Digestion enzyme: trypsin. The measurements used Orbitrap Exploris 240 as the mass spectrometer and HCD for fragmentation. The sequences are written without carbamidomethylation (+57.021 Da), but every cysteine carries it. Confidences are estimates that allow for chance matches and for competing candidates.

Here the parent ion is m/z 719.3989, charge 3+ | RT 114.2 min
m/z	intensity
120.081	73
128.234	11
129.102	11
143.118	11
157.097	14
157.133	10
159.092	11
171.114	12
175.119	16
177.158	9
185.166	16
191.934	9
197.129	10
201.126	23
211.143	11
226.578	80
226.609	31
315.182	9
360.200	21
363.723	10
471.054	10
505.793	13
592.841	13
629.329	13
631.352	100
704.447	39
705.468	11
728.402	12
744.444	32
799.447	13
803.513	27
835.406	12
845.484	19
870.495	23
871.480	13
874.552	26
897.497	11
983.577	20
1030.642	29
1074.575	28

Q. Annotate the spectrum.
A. a2 129.102; b2 157.097; y1 175.119; y4 360.200; y8-H2O++ 363.723; b6 629.329; y7 631.352; b7 728.402; y8 744.444; b8 799.447; y9 845.484; b10 983.577; y11 1074.575

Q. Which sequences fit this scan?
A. VGLDMLVAALVNDTIGTLAGGR - confident, 99%
Further peaks fit a co-eluting peptide: IAAIM[Oxidation]NALTLVGVAVGFVLLR, 3+, precursor 719.77. Ions: y6 704.447; y7 803.513; y8 874.552; y10 1030.642